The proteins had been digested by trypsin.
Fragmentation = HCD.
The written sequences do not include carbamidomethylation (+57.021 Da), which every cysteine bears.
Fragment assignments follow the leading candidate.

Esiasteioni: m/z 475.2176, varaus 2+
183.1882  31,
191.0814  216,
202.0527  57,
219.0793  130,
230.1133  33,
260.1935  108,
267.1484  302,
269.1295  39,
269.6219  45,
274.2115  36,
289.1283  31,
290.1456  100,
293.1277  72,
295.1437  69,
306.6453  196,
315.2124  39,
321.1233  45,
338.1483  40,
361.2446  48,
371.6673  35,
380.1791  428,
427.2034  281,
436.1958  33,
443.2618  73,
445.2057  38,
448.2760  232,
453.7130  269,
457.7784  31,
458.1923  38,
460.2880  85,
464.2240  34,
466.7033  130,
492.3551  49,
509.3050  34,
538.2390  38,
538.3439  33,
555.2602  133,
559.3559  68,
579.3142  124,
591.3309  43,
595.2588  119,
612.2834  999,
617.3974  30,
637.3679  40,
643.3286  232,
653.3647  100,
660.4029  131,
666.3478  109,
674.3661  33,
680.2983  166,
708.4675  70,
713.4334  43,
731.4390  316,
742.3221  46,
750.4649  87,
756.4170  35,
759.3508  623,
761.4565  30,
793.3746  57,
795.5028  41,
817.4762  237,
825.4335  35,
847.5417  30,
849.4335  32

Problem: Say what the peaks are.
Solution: y2 (290.1456), y3 (427.2034), y4 (555.2602), y5 (612.2834), y5++ (306.6453), y6 (759.3508), y6++ (380.1791), b1 (191.0814), b2 (338.1483), y4-NH3 (538.2390), y4-H2O++ (269.1295), y4-NH3++ (269.6219), y5-NH3 (595.2588), y6-NH3 (742.3221), y6-NH3++ (371.6673), p-NH3++ (466.7033)

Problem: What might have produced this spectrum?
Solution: [Carbamyl]-FFGQHDR
Posterior probability: 0.99

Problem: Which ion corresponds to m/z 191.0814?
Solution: The ion b1 accounts for m/z 191.0814: the first residue (F), charge 1+.

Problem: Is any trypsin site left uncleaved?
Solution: No missed sites.

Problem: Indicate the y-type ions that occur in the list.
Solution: y2, y3, y4, y5 and y6.